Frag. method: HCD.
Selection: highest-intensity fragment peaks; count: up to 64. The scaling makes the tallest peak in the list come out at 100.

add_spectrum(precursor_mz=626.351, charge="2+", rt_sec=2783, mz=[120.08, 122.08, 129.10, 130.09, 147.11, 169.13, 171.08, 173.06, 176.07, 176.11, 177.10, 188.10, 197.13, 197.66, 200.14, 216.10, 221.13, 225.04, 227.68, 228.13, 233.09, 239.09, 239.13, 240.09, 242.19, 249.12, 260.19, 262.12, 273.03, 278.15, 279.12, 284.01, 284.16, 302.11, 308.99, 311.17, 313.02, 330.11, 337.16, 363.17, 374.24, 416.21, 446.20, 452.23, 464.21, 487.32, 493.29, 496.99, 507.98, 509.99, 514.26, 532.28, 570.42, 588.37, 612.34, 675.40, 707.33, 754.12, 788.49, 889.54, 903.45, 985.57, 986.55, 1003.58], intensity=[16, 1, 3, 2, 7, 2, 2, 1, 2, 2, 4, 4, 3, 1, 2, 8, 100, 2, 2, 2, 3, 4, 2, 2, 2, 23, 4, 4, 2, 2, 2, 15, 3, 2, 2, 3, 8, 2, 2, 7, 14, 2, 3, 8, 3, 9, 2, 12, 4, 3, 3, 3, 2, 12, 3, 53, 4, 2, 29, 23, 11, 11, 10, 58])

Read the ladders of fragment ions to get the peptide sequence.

The neutral mass calculated from the precursor m/z 626.351 and charge 2+ is 1250.687 Da.

The y ladder begins at 19.018 (water plus a proton) and is read from the C-terminus:
y1 147.11: +128.09 = K
y2 260.19: +113.08 = L/I
y3 374.24: +114.05 = N
y4 487.32: +113.08 = L/I
y5 588.37: +101.05 = T
y6 675.40: +87.03 = S
y7 788.49: +113.09 = L/I
y8 889.54: +101.05 = T
y9 1003.58: +114.04 = N
Delta (MH+ - last y): 248.11 = a gap, perhaps F + T

b series from the N-terminal end, starting value H+ (1.007):
b2 249.12: +248.11 = a gap, perhaps F + T
b3 363.17: +114.05 = N
b4 464.21: +101.04 = T

Result: [gap 248.11]NTLSTLNLK, incomplete where a mass is shown. L is written for L/I.

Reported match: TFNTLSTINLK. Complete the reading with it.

TF weighs 248.116, for the gap of 248.11.
Whole peptide: calculated 1250.687 Da, measured 1250.687.

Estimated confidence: very high
Peak identities: 221.13 [a2] | 1003.58 [y9] | 675.40 [y6] | 788.49 [y7] | 249.12 [b2] | 889.54 [y8] | 120.08 [imm F] | 374.24 [y3] | 588.37 [y5] | 985.57 [y9-H2O] | 986.55 [y9-NH3] | 487.32 [y4] | 216.10 [int NT] | 147.11 [y1] | 363.17 [b3] | 262.12 [int FN] | 260.19 [y2] | 188.10 [int NT-CO] | 129.10 [y1-H2O] | 446.20 [b4-H2O] | 464.21 [b4] | 493.29 [y9-H2O++] | 130.09 [y1-NH3] | 416.21 [int NTLS] | 228.13 [int IN] | 200.14 [int IN-CO] | 242.19 [y2-H2O]